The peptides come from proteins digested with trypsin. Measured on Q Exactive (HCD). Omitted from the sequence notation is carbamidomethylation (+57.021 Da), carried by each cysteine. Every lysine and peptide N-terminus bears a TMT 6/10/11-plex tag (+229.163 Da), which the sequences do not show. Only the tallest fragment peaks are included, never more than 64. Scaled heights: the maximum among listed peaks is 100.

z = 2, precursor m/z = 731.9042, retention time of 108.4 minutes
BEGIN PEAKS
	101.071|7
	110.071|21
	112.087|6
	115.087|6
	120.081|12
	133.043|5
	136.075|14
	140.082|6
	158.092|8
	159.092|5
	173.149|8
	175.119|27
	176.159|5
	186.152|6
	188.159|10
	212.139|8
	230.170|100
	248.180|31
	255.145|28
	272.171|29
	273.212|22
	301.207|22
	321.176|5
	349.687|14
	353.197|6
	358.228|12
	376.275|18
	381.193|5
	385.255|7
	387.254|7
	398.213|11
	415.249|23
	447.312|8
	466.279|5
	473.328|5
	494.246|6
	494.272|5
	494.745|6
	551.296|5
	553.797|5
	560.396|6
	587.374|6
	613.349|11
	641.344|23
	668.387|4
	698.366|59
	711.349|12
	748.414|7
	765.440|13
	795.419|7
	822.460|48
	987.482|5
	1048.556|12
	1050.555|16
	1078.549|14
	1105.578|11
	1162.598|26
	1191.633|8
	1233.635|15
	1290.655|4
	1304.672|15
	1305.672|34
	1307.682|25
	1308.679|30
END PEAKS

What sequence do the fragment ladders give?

The precursor sits at m/z 731.9042 with charge 2+, so the neutral mass is 1461.794 Da.

Series: y; read from: C-terminus; start: water plus a proton (19.018):
y1 175.119: +156.101 = R
y2 272.171: +97.052 = P
y3 385.255: +113.084 = L/I
y5 668.387: +283.132 = maybe P + W; order not shown
y6 765.440: +97.053 = P
y7 822.460: +57.020 = G
y9 1048.556: +226.096 = maybe E + P; order not shown
y10 1105.578: +57.022 = G
y11 1162.598: +57.020 = G
Step from the last y ion to MH+: 300.20 = A with the terminal +229.16

b series, reading in from the N-terminus, initial value a proton (1.007):
b1 301.207: +300.200 = A with the terminal +229.16
b2 358.228: +57.021 = G
b3 415.249: +57.021 = G
b5 641.344: +226.095 = maybe E + P; order not shown
b6 698.366: +57.022 = G
b7 795.419: +97.053 = P
b9 1078.549: +283.130 = maybe P + W; order not shown
b10 1191.633: +113.084 = L/I
Remaining mass between the last b ion and MH+ - H2O: 253.16 = maybe P + R; order not shown

Together the steps give AGG{226.095}GP{283.130}LPR, with each open stretch written as its mass. Each L may be isoleucine.

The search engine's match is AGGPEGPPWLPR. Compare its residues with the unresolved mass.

PE weighs 226.095, for the gap of 226.095.
PW weighs 283.132, for the gap of 283.130.
The peptide's calculated mass is 1461.793 Da.

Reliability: confident
Explained peaks:
m/z 112.087: Imm-R-NH3
m/z 158.092: y1-NH3
m/z 159.092: Imm-W
m/z 175.119: y1
m/z 230.170: tag ion
m/z 255.145: y2-NH3
m/z 272.171: y2
m/z 273.212: a1
m/z 301.207: b1
m/z 358.228: b2
m/z 381.193: internal PPW
m/z 385.255: y3
m/z 387.254: a3
m/z 415.249: b3
m/z 494.272: internal PPWL
m/z 613.349: a5
m/z 641.344: b5
m/z 668.387: y5
m/z 698.366: b6
m/z 748.414: y6-NH3
m/z 765.440: y6
m/z 795.419: b7
m/z 822.460: y7
m/z 1048.556: y9
m/z 1050.555: a9
m/z 1078.549: b9
m/z 1105.578: y10
m/z 1162.598: y11
m/z 1191.633: b10